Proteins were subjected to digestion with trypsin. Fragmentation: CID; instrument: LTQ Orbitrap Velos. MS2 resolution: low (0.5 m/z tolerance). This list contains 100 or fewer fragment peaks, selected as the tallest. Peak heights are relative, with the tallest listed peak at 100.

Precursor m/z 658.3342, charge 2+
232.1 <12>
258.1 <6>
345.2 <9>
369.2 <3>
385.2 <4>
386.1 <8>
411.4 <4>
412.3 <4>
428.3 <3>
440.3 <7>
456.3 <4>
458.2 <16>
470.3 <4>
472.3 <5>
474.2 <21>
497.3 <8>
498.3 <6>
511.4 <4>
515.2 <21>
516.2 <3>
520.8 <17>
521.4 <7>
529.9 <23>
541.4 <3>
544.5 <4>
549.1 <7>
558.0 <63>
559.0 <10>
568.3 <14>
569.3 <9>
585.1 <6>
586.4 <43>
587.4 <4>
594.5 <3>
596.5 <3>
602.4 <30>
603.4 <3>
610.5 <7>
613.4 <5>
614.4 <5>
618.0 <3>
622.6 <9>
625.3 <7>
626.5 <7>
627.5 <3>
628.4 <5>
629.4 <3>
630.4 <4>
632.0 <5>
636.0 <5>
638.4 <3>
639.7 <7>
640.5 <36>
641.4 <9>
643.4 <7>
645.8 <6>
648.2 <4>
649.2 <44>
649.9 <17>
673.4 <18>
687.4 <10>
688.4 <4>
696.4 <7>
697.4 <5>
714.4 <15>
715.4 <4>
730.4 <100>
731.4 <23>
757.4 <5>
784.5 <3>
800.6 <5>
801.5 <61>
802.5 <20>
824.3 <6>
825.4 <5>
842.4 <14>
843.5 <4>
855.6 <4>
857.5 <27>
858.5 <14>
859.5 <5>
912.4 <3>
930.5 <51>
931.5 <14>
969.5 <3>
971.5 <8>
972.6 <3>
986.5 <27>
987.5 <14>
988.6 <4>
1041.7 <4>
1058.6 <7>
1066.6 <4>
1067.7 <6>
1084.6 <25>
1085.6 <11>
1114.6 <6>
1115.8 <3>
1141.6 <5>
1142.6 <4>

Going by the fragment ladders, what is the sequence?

A neutral mass of 1314.654 Da follows from the precursor at m/z 658.3342 with charge 2+.

y series (read from the C-terminus; start 19.018, water plus a proton):
y2 232.1: +213.1 = a gap, perhaps G + R, or N + V
y3 345.2: +113.1 = L/I
y4 474.2: +129.0 = E
y5 602.4: +128.2 = K/Q
y6 673.4: +71.0 = A
y7 730.4: +57.0 = G
y8 801.5: +71.1 = A
y9 930.5: +129.0 = E
y10 1058.6: +128.1 = K/Q
The gap from the last y ion to the whole peptide (MH+) is 257.1, which corresponds to a gap, perhaps A + W, or E + K/Q, or R + T

Beginning at a proton (1.007), read the b ions from the N-terminus:
b 258.1: +257.1 = a gap, perhaps A + W, or E + K/Q, or R + T
b 386.1: +128.0 = K/Q
b 515.2: +129.1 = E
b 586.4: +71.2 = A
b 643.4: +57.0 = G
b 714.4: +71.0 = A
b 842.4: +128.0 = K/Q
b 971.5: +129.1 = E
b 1084.6: +113.1 = L/I
b 1141.6: +57.0 = G
What remains between the final b ion and the whole peptide (MH+, less water)? 156.1 = R

That gives {257.1}(K/Q)EAGA(K/Q)ELGR; these steps do not settle the rest. Each L may be isoleucine.

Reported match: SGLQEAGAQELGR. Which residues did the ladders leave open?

SGL accounts for the 257.1 gap (calc. 257.138).
Calculated mass 1314.653 Da; observed 1314.654 Da.

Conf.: 99%
Ions assigned: y2+ = 232.1 | y3+ = 345.2 | y4+ = 474.2 | y5+ = 602.4 | y6+ = 673.4 | y7+ = 730.4 | y8+ = 801.5 | y9+ = 930.5 | y10+ = 1058.6 | y10++ = 529.9 | b3+ = 258.1 | b4+ = 386.1 | b5+ = 515.2 | b6+ = 586.4 | b7+ = 643.4 | b8+ = 714.4 | b9+ = 842.4 | b10+ = 971.5 | b11+ = 1084.6 | b12+ = 1141.6 | y4-H2O+ = 456.3 | y8-NH3+ = 784.5 | y10-H2O++ = 520.8 | b4-NH3+ = 369.2 | b5-H2O+ = 497.3 | b6-H2O+ = 568.3 | b7-H2O+ = 625.3 | b8-H2O+ = 696.4 | b11-H2O+ = 1066.6 | parent-H2O++ = 649.2 | b5+ M+1 = 516.2 | b6+ M+1 = 587.4 | y5+ M+1 = 603.4 | b8+ M+1 = 715.4 | y7+ M+1 = 731.4 | y8+ M+1 = 802.5 | b9+ M+1 = 843.5 | y9+ M+1 = 931.5 | b10+ M+1 = 972.6 | b11+ M+1 = 1085.6 | b12+ M+1 = 1142.6